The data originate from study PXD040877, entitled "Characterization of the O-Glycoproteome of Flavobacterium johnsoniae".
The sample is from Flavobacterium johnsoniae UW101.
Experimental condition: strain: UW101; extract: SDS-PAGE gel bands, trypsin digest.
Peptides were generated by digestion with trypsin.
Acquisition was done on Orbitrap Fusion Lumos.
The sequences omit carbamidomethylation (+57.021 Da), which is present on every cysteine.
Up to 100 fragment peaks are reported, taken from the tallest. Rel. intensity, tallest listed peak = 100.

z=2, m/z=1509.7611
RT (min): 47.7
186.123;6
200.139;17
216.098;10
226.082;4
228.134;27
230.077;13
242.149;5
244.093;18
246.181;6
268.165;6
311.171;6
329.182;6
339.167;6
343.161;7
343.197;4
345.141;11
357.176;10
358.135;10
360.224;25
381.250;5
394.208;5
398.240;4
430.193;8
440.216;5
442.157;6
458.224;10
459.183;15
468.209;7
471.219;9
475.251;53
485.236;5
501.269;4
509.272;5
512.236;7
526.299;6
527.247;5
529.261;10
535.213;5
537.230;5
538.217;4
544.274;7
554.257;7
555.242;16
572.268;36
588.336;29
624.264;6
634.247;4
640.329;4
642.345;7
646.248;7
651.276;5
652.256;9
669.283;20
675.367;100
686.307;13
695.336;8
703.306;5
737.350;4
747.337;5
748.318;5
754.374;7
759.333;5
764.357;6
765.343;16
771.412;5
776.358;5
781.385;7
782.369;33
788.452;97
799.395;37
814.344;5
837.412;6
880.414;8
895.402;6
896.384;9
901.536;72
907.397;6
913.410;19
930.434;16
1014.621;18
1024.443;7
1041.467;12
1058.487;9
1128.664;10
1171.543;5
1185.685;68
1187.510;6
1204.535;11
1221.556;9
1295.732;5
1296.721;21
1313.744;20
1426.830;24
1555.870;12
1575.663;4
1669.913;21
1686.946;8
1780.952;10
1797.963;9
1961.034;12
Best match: NITNENLMQYQNELQGNIILSIDNVK
Assignment confidence: 99%
Molecular formula: C129H212N36O45S | Calculated monoisotopic mass: 3017.5128 Da | Precursor error: -1.7 ppm | Protein's organism: Flavobacterium johnsoniae | Observed mass: 3017.508 Da
Explained peaks:
y2: 246.181
y3: 360.224
y4: 475.251
y5: 588.336
y6: 675.367
y7: 788.452
y8: 901.536
y9: 1014.621
y10: 1128.664
y11: 1185.685
y12: 1313.744
y13: 1426.830
y14: 1555.870
y15: 1669.913
y16: 1797.963
y17: 1961.034
b2: 228.134
b3: 329.182
b5: 572.268
b6: 686.307
b7: 799.395
b8: 930.434
b9: 1058.487
b10: 1221.556
y3-NH3: 343.197
y4-NH3: 458.224
y12-H2O: 1295.732
y12-NH3: 1296.721
y16-NH3: 1780.952
b3-H2O: 311.171
b5-H2O: 554.257
b5-NH3: 555.242
b6-NH3: 669.283
b7-H2O: 781.385
b7-NH3: 782.369
b8-NH3: 913.410
b9-NH3: 1041.467
b10-NH3: 1204.535
b13-NH3: 1575.663
a2: 200.139
a5: 544.274
internal TN: 216.098
internal NE-H2O: 226.082
internal DN: 230.077
internal LQ: 242.149
internal NE: 244.093
internal ENL-H2O: 339.167
internal IDN: 343.161
internal TNE: 345.141
internal ENL: 357.176
internal NEN: 358.135
internal GNII: 398.240
internal SIDN: 430.193
internal TNEN: 459.183
internal NENL: 471.219
internal QNEL: 485.236
internal YQNE: 535.213